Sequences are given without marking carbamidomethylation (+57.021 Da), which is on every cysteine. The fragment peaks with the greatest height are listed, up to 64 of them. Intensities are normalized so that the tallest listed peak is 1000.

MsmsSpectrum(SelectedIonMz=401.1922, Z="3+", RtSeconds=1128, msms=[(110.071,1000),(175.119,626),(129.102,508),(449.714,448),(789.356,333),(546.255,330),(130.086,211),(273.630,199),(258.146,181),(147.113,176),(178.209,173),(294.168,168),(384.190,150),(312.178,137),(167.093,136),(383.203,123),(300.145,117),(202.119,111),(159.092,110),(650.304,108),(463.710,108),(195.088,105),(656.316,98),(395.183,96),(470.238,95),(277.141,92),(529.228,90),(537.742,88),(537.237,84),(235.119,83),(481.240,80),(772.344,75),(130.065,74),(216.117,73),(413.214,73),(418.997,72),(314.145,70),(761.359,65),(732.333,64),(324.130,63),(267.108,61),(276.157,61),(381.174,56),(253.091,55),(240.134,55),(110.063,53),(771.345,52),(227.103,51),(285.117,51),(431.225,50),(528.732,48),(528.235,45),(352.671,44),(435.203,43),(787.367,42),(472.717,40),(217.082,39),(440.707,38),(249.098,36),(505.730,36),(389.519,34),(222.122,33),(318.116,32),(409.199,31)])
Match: HRHDWGHEK
Assignment confidence: 99%
Formula: C52H72N20O14
Calculated monoisotopic mass: 1200.5537 Da
Precursor error: +0.9 ppm
Matched intensity: 59%
Bonds covered: 7 of 8
Taxon: Macaca mulatta
Observed mass: 1200.555 Da
Peptide ends: one end was not made by the enzyme
Labelled peaks: 110.071 [Imm-H] | 129.102 [y1-H2O+] | 130.086 [y1-NH3+] | 147.113 [y1+] | 159.092 [Imm-W] | 167.093 [int(GH-CO)] | 195.088 [int(GH)] | 216.117 [b3++] | 249.098 [int(HE-H2O)] | 253.091 [int(HD)] | 258.146 [y2-H2O+] | 267.108 [int(HE)] | 273.630 [b4++] | 276.157 [y2+] | 277.141 [b2-NH3+] | 294.168 [b2+] | 324.130 [int(GHE)] | 395.183 [b6++] | 413.214 [y3+] | 431.225 [b3+] | 463.710 [b7++] | 470.238 [y4+] | 528.235 [b8++] | 528.732 [b8++ isotope] | 529.228 [b4-NH3+] | 546.255 [b4+] | 656.316 [y5+] | 732.333 [b5+] | 761.359 [a6+] | 771.345 [y6+] | 789.356 [b6+]

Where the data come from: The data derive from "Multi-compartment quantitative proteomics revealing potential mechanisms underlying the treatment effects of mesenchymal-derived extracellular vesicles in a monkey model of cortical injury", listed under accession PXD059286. The specimen is from Macaca mulatta. High Select depletion of abundant plasma proteins, detergent-cocktail extraction, precipitation and on-pellet trypsin digestion (SEPOD); nano-LC on 65 cm CSH C18 column, 180 min gradient, Orbitrap Fusion Lumos DDA, 240k MS1, HCD MS2 in Orbitrap. Experimental condition: material: depleted plasma; health: cortical injury of primary motor cortex; time: 14 days after injury (before second infusion). Protease: trypsin. How were the spectra acquired? On Orbitrap Fusion Lumos, using HCD.